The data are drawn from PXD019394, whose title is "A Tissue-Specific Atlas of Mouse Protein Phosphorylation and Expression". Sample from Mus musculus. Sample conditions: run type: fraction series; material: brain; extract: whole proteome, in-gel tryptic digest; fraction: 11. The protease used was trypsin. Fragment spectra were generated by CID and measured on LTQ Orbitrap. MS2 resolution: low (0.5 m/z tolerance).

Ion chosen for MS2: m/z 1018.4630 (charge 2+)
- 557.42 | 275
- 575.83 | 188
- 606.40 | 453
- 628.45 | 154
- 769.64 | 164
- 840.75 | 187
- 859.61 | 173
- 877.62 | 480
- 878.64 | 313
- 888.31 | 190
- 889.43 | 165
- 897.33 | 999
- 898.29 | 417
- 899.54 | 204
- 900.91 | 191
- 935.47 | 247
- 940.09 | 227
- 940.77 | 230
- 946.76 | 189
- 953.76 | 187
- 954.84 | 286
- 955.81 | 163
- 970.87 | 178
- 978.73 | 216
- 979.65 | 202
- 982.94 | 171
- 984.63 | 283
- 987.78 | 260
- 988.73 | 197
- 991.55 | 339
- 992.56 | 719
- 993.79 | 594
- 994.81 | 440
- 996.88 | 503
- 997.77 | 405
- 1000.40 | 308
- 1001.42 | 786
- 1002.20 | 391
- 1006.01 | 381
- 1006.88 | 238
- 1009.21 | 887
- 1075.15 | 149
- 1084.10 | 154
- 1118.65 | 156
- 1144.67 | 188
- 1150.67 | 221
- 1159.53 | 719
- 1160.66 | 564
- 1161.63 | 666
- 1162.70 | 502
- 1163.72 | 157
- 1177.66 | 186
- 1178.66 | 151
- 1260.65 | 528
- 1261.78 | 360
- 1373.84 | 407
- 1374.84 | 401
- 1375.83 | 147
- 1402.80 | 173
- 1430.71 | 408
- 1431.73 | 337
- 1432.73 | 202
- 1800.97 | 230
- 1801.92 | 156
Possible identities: unidentified
Precursor neutral mass: 2034.911 Da